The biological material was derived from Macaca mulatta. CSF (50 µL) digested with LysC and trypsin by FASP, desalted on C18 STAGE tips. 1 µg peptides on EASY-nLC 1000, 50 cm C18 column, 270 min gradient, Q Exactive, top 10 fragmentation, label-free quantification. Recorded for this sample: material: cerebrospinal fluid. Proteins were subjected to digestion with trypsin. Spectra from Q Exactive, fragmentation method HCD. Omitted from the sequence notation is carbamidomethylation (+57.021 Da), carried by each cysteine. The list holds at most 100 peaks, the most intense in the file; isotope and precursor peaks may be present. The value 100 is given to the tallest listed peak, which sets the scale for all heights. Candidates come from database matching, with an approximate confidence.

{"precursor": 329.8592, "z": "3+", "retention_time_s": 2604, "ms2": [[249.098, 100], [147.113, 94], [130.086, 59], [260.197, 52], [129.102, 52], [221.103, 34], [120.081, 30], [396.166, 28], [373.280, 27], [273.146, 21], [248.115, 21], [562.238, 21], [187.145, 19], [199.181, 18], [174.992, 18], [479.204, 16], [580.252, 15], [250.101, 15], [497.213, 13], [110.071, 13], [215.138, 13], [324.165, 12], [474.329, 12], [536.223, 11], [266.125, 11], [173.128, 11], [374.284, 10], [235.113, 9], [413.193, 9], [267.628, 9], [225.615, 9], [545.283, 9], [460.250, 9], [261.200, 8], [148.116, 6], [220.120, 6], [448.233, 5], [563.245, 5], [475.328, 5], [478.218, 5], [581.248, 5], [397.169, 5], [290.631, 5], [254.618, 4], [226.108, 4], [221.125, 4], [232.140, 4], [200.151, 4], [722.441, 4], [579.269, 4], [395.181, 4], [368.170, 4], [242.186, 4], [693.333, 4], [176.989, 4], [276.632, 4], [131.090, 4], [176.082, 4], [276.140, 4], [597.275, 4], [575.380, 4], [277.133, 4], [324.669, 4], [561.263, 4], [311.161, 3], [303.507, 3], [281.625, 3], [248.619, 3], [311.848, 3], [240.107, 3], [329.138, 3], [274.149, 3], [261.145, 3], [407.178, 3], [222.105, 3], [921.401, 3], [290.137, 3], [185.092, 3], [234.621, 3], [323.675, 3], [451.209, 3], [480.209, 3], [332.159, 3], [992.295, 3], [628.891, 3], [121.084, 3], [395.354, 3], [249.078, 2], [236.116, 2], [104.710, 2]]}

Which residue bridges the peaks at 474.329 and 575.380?
It works out to 101.051, which fits threonine (T) (residue mass 101.048).

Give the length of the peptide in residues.
8 residues long.

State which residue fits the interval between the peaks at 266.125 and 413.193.
Gap of 147.068 observed, consistent with residue mass 147.068 for phenylalanine (F).

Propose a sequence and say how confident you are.
QHFTTLIK (secure, 99%)

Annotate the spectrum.
ion	m/z
imm. H	110.071
imm. F	120.081
imm. F M+1	121.084
y1-H2O	129.102
y1-NH3	130.086
y1-NH3 M+1	131.090
y1	147.113
y1 M+1	148.116
y3^2+	187.145
int(TL)	215.138
y2-H2O	242.186
b2-H2O	248.115
b2-NH3	249.098
b2-NH3 M+1	250.101
y2	260.197
y2 M+1	261.200
b2	266.125
y3	373.280
y3 M+1	374.284
b3-H2O	395.181
b3-NH3	396.166
b3-NH3 M+1	397.169
b3	413.193
y4	474.329
y4 M+1	475.328
b4-NH3	497.213
y5	575.380
b5-H2O	597.275
y6	722.441

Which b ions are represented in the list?
b2 and b3.